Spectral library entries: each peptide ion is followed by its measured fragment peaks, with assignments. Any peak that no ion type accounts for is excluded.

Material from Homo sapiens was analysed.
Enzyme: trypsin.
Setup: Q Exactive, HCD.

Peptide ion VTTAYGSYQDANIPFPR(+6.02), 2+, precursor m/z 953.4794
-----
136.076 | 285 [imm. Y],
173.130 | 130 [a2],
201.123 | 170 [b2],
235.108 | 111 [internal AY],
284.161 | 506 [b3-H2O],
308.124 | 110 [internal YGS],
355.198 | 280 [b4-H2O],
373.205 | 145 [b4],
522.315 | 999 [y4],
820.474 | 280 [y7],
935.488 | 224 [y8],
1063.550 | 323 [y9],
1226.625 | 164 [y10],
1313.654 | 233 [y11],
1370.695 | 717 [y12],
1533.714 | 417 [y13]
-----
ID confidence: confident, 99%